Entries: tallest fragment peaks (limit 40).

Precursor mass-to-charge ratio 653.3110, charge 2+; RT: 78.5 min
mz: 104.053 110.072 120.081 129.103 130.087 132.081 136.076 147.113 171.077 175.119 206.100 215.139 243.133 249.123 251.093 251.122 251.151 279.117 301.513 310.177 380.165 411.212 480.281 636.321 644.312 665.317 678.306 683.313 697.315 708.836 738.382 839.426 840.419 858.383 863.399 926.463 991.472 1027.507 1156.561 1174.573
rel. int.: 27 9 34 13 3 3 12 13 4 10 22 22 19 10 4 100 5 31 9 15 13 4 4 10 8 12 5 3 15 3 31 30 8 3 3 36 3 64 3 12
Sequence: MFTSTGSNGLYK (99%)
Modifications: none; Precursor error: +0.3 ppm; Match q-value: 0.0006; Protein: Ubiquitin-associated domain-containing protein 2 (UBAC2, Q5ZJQ8); Protein positions: 1-12; Species: Gallus gallus
Peak labels: 104.05 imm M, 120.08 imm F, 129.10 y1-H2O, 130.09 y1-NH3, 136.08 imm Y, 147.11 y1, 249.12 FT internal, 251.12 a2, 279.12 b2, 310.18 y2, 380.17 b3, 411.21 y8-H2O++, 480.28 y4, 644.31 prec-H2O++, 738.38 y7, 839.43 y8, 926.46 y9, 1027.51 y10, 1156.56 y11-H2O, 1174.57 y11

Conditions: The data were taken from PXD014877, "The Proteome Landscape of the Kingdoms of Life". Conditions of this sample: organism: Gallus gallus; fraction: high-pH fraction 7. The digesting enzyme was trypsin. These are HCD spectra acquired on Q Exactive.